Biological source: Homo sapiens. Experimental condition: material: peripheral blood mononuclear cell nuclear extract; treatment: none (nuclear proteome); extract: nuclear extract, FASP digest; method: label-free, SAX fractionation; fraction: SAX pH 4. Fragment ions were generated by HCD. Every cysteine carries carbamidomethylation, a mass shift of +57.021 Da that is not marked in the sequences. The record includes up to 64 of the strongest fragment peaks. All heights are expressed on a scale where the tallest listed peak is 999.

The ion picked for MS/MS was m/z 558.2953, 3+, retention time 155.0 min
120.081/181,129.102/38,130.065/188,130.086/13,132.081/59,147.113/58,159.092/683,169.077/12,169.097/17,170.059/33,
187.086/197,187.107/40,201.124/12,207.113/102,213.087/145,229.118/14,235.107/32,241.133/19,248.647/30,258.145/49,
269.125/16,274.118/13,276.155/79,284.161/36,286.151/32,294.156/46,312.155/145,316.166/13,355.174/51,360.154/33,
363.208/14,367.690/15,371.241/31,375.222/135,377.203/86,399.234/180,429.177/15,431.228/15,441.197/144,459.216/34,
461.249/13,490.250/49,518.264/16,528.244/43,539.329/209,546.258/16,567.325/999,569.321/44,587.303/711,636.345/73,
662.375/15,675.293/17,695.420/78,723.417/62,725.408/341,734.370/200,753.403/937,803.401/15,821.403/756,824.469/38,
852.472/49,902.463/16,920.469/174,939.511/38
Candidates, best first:
#1 RELPAWVSFPDVEK, 99%
Molecular formula: C78H117N19O22; Calculated monoisotopic mass: 1671.8621 Da; Mass error: +1.2 ppm; Bonds covered: 12 of 13; Order not shown by the fragments: R1-E2
Explained peaks: y1 = 147.113 | y2 = 276.155 | y3 = 375.222 | y4 = 490.250 | y5 = 587.303 | y5^2 = 294.156 | y6 = 734.370 | y6^2 = 367.690 | y7 = 821.403 | y8 = 920.469 | b2 = 286.151 | b3 = 399.234 | b4^2 = 248.647 | b5 = 567.325 | b6 = 753.403 | b6^2 = 377.203 | b7 = 852.472 | b8 = 939.511 | y1-H2O = 129.102 | y1-NH3 = 130.086 | y2-H2O = 258.145 | y7-H2O = 803.401 | y8-H2O = 902.463 | b2-NH3 = 269.125 | b8-H2O^2 = 461.249 | a3 = 371.241 | a5 = 539.329 | a6 = 725.408 | PA internal = 169.097 | VS internal = 187.107 | VE-CO internal = 201.124 | SF-CO internal = 207.113 | PD internal = 213.087 | VE internal = 229.118 | SF internal = 235.107 | PDV internal = 312.155 | PAW internal = 355.174 | FPD internal = 360.154 | VSFP internal = 431.228 | PDVE internal = 441.197 | imm. F = 120.081 | imm. W = 159.092